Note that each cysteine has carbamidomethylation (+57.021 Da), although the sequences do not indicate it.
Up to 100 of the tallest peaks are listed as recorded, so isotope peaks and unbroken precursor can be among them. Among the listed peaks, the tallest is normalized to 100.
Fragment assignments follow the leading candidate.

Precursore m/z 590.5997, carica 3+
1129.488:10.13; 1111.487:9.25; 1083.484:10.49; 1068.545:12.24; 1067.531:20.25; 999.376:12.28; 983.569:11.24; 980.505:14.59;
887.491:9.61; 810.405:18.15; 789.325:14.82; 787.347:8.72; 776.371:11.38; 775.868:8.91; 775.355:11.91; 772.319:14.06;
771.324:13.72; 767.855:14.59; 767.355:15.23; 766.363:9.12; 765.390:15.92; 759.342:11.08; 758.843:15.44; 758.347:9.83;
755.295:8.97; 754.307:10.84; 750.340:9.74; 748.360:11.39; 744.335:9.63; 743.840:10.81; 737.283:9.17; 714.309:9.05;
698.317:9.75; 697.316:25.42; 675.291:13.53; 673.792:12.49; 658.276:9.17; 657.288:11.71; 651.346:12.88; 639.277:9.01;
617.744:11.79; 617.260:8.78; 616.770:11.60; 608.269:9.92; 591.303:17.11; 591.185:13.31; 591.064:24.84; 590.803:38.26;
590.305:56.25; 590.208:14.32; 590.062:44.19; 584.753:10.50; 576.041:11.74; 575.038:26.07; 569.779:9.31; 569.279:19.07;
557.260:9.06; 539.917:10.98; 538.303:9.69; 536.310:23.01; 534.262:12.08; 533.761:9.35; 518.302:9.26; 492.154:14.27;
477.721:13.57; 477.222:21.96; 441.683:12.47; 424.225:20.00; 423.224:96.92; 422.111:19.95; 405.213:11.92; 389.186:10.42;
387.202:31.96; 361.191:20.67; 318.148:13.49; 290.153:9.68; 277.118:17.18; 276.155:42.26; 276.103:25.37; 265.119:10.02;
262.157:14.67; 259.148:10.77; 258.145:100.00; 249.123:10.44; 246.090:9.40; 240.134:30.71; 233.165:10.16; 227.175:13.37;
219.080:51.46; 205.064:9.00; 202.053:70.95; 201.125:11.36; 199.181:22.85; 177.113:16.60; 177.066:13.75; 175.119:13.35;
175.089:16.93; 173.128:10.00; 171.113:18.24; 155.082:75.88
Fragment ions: y2-H2O at 258.145, y3 at 423.224, b2-CH4SO at 155.082, b2 at 219.080, y2 at 276.155, b3 at 276.103, y4 at 536.310, a4 at 361.191, y3 13C at 424.225, y13-H2O++ at 767.355, y6 at 789.325, y13-H2O++ 13C at 767.855, y6-NH3 at 772.319, y6-H2O at 771.324, y5 at 675.291, int M[+15.9949]GI at 318.148, y3-H2O at 405.213, y5-H2O at 657.288, y10-H2O++ at 616.770, y13++ at 776.371, y2-H2O 13C at 259.148, b4 at 389.186, y4-H2O at 518.302, y5-NH3 at 658.276, y10-NH3++ at 617.260
Assignment: AM[+15.9949]GIMNSFINDIFEK with an aluminium ion in place of three protons (+23.958 Da) (unlocalised), probable

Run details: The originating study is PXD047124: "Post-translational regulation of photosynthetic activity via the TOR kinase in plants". The sample comes from Nicotiana benthamiana. Sample conditions: material: leaf; treatment: AZD-8055 (TOR inhibitor); dose: 10 µM. Digestion of the proteins employed trypsin. Measured on Q Exactive (HCD).